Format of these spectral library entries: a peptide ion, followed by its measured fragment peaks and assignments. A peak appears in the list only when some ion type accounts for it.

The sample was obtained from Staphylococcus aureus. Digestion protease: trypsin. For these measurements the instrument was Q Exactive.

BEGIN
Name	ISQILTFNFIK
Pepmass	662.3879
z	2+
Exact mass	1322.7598
m/z	intensità	assegnazione
120.081	0.139	immonium F
147.113	0.057	y1
173.128	0.053	a2
216.098	0.291	internal-SQ
227.175	0.062	internal-IL
260.196	0.051	y2
262.118	0.068	internal-FN
311.171	0.317	b3-H2O
329.181	0.314	b3
363.166	0.118	internal-TFN
407.265	0.115	y3
414.270	0.066	a4
442.266	0.127	b4
476.251	0.059	internal-LTFN
510.234	0.169	internal-TFNF
521.308	0.186	y4
668.379	0.201	y5
752.402	0.065	y6-NH3
769.422	0.679	y6
882.507	1.000	y7
995.590	0.513	y8
1105.640	0.200	y9-H2O
1106.621	0.106	y9-NH3
1123.646	0.087	y9
1192.670	0.067	y10-H2O
1210.684	0.217	y10
END
P(correct): 99%